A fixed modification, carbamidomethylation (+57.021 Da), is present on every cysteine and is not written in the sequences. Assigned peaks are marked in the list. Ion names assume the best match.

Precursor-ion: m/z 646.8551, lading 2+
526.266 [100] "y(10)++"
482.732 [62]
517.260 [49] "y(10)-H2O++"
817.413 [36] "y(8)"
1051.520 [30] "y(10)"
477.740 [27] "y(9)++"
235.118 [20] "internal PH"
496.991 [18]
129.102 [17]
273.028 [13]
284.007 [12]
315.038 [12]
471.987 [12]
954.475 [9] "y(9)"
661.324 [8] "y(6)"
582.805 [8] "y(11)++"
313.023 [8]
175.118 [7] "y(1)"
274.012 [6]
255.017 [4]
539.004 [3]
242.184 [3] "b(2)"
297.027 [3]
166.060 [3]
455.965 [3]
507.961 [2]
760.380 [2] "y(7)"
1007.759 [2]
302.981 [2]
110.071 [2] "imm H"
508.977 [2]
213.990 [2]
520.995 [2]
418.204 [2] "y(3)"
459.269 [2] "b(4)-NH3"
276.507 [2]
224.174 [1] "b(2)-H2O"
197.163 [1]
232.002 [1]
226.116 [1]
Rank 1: KIPHGVSGVQDR, 0.99
Modified residues: none
Monoisotopic mass: 1291.6997 Da
Mass error: -3.1 ppm
Matched intensity: 61%
Cleavages seen: 8 of 11
Protein's organism: Homo sapiens

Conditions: Material from Homo sapiens was analysed. The experiment used HCD for fragmentation.